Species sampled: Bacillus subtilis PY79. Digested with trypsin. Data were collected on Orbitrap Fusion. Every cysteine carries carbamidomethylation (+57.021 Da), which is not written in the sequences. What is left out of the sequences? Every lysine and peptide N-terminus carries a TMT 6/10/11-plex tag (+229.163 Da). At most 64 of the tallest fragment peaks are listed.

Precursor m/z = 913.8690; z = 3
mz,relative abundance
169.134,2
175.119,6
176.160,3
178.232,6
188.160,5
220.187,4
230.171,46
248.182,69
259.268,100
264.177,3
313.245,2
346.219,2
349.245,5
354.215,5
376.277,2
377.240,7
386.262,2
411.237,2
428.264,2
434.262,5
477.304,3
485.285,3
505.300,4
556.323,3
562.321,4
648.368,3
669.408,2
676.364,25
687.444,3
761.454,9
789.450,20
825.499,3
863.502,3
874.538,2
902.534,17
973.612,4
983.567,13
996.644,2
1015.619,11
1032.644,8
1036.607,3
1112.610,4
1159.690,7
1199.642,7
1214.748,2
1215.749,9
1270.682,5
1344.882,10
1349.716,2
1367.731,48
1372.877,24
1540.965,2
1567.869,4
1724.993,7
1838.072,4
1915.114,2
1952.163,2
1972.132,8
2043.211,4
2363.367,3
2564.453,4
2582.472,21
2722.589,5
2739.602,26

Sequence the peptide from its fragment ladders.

Precursor (3+) at m/z 913.8690: neutral mass 2738.585 Da.

In the y series, reading runs from the C-terminus and begins at water plus a proton (19.018):
y1 175.119: +156.101 = R
y(n) 428.264: +253.145 = possibly P + R
y(n) 485.285: +57.021 = G
y(n) 556.323: +71.038 = A
y(n) 669.408: +113.085 = L/I
y(n) 825.499: +156.091 = possibly R, or G + V
y(n) 983.567: +158.068 = possibly A + S, or G + T
y(n) 1112.610: +129.043 = E
y(n) 1199.642: +87.032 = S
y(n) 1270.682: +71.040 = A
y(n) 1367.731: +97.049 = P
y(n) 1724.993: +357.262 = K(+229.16)
y(n) 1838.072: +113.079 = L/I
y(n) 2363.367: +525.295 = a stretch that the mass alone does not identify
From the final y ion to the whole peptide (MH+): 376.23 = F with the terminal +229.16

The b-ion series, read from the N-terminus, with a start of 1.007 (one proton):
b1 377.240: +376.233 = F with the terminal +229.16
b2 434.262: +57.022 = G
b3 505.300: +71.038 = A
b4 562.321: +57.021 = G
b5 676.364: +114.043 = N
b6 789.450: +113.086 = L/I
b7 902.534: +113.084 = L/I
b8 1015.619: +113.085 = L/I
b9 1372.877: +357.258 = K(+229.16)
b11 1540.965: +168.088 = possibly A + P
b(n) 1915.114: +374.149 = a stretch that the mass alone does not identify
b(n) 1972.132: +57.018 = G

Given the precursor mass, the b ion at 1972.132 and the y ion at 669.408 break bonds that are 99.06 apart: V

Combined: FGAGNLLLKPASE{158.068}GVLAG{253.145}R. These steps give only the mass of each gap. L = Leu or Ile.

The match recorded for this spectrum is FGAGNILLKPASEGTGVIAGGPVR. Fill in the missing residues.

158.068 Da is GT, whose residues add up to 158.069.
253.145 Da is GPV, whose residues add up to 253.143.
Calculated mass 2738.585 Da; observed 2738.585 Da.

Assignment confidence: confident
Ion assignments:
m/z 1367.731: y15
m/z 230.171: tag ion
m/z 2739.602: p
m/z 676.364: b5
m/z 1372.877: b9
m/z 789.450: b6
m/z 902.534: b7
m/z 983.567: y11
m/z 1015.619: b8
m/z 1344.882: a9
m/z 761.454: a6
m/z 1972.132: b16
m/z 1724.993: y16
m/z 1199.642: y13
m/z 377.240: b1
m/z 175.119: y1
m/z 434.262: b2
m/z 1270.682: y14
m/z 349.245: a1
m/z 354.215: y3-NH3
m/z 505.300: b3
m/z 1112.610: y12
m/z 562.321: b4
m/z 1838.072: y17
m/z 825.499: y9
m/z 2363.367: y23
m/z 648.368: a5
m/z 556.323: y6
m/z 485.285: y5
m/z 477.304: a3
m/z 1349.716: y15-H2O
m/z 669.408: y7
m/z 1540.965: b11
m/z 1915.114: b15
m/z 411.237: y4-NH3
m/z 874.538: a7
m/z 428.264: y4